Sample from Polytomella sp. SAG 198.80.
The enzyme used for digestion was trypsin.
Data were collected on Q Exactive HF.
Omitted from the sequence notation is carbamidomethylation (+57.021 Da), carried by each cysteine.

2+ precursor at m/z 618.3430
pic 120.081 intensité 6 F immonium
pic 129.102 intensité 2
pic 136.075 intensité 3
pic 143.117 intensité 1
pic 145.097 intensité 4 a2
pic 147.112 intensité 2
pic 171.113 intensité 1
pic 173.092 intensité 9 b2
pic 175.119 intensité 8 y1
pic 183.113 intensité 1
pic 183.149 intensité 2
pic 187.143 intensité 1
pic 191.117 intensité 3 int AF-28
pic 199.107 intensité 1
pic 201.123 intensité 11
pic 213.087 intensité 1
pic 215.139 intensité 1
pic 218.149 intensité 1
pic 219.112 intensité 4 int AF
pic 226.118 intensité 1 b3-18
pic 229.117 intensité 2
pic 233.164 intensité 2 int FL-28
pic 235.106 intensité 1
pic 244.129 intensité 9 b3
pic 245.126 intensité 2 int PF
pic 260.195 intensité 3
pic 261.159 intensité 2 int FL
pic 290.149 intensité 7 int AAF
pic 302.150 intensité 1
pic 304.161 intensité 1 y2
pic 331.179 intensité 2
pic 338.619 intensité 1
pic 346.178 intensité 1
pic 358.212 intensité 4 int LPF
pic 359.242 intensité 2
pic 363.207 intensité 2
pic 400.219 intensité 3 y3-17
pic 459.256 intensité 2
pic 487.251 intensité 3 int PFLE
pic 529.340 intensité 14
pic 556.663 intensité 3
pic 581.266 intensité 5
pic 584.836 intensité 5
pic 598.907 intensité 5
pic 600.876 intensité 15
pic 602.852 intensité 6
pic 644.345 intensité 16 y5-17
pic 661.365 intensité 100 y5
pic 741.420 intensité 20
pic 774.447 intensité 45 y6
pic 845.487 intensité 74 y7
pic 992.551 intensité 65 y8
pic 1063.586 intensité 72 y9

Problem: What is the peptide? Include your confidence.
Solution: TAAFALPFLER (prob. 99%)

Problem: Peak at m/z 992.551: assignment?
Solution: At m/z 992.551: y8, corresponding to the last 8 residues (FALPFLER), charge 1+.

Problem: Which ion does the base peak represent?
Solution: m/z 661.365 is assigned as y5, that is, the last 5 residues (PFLER), charge 1+.

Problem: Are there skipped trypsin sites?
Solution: None were missed.

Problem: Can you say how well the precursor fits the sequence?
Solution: Computed m/z 618.3428, giving +0.4 ppm error.